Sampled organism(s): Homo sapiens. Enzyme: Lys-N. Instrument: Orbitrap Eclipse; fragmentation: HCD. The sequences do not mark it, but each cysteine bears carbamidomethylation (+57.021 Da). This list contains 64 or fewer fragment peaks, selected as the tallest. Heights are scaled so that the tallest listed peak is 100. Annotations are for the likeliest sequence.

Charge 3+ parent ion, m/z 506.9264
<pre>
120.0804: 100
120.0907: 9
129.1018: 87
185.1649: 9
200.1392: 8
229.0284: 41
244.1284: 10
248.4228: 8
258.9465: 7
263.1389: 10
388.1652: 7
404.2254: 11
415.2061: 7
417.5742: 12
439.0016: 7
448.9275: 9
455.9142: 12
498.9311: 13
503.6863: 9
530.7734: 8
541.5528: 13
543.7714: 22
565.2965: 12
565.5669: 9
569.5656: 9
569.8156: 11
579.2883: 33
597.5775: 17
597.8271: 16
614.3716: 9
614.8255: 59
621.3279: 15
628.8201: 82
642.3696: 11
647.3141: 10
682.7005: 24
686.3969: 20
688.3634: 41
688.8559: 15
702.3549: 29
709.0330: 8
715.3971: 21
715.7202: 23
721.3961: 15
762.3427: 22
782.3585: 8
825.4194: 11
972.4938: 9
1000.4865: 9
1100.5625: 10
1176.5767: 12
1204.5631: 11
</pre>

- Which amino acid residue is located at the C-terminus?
  Residue: proline (P).

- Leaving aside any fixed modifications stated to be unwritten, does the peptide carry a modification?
  Negative.

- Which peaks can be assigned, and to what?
  263.1389  y2
686.3969  y6
200.1392  b2
404.2254  b4
647.3141  b7
762.3427  b8
543.7714  b11++
579.2883  b12++
628.8201  b13++
702.3549  b14++
120.0804  b3-H2O++

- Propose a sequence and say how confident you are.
  KAGFAGDDAPRAVFP
Estimated probability: 0.99
Next best: none close

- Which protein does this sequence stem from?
  Actin, cytoplasmic 2 (ACTG1, P63261), residues 18 to 32 (not unique: other genes encoding it, 9).